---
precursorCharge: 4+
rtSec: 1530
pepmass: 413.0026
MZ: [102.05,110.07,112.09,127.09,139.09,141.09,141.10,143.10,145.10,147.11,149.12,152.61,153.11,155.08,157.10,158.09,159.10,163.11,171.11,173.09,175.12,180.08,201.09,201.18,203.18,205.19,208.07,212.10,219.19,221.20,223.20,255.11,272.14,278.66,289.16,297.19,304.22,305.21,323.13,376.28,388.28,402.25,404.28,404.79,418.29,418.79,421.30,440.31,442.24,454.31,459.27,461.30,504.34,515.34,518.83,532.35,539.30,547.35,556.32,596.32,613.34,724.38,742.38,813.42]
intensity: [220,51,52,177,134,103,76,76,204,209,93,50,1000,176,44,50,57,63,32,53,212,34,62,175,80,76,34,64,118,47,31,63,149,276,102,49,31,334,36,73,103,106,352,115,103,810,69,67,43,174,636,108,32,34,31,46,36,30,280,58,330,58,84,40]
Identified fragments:
| m/z | ion |
|---|---|
| 175.12 | y1 +R |
| 289.16 | y2 +N |
| 402.25 | y3 +L |
| 459.27 | y4 +G |
| 556.32 | y5 +P |
| 278.66 | y5 2+ |
| 613.34 | y6 +G |
| 742.38 | y7 +E |
| 813.42 | y8 +A |
| 404.28 | b1 +[iTRAQ8plex]-V |
| 418.79 | b2 2+ +K[iTRAQ8plex] |
| 454.31 | b3 2+ +A |
| 518.83 | b4 2+ +E |
| 547.35 | b5 2+ +G |
| 158.09 | y1-NH3 |
| 272.14 | y2-NH3 |
| 442.24 | y4-NH3 |
| 539.30 | y5-NH3 |
| 596.32 | y6-NH3 |
| 724.38 | y7-H2O |
| 376.28 | a1 |
| 127.09 | internal GP-CO |
| 155.08 | internal GP |
| 171.11 | internal GL |
| 173.09 | internal AE-CO |
| 201.09 | internal AE |
| 212.10 | internal GPG |
| 102.05 | imm E |
| 112.09 | imm R-NH3 |
Top hit: [iTRAQ8plex]-VK[iTRAQ8plex]AEGPGLNR [confident, 99%]
Mods: an iTRAQ 8-plex tag on the N-terminus and an iTRAQ 8-plex tag on K2
Chemical formula: C58[13C]14H125N21[15N]2O20
Monoisotopic mass: 1647.9882 Da
Precursor error: -4.2 ppm
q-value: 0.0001
Precursor neutral mass: 1647.981 Da

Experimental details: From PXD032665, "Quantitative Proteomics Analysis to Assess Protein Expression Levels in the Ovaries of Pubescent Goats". Biological source: Capra hircus. Recorded for this sample: strain: Anhui white goat; material: ovary; itraq mix: prepubertal and pubertal ovaries. The protein sample was treated with trypsin for digestion. Note that the instrument was Q Exactive HF.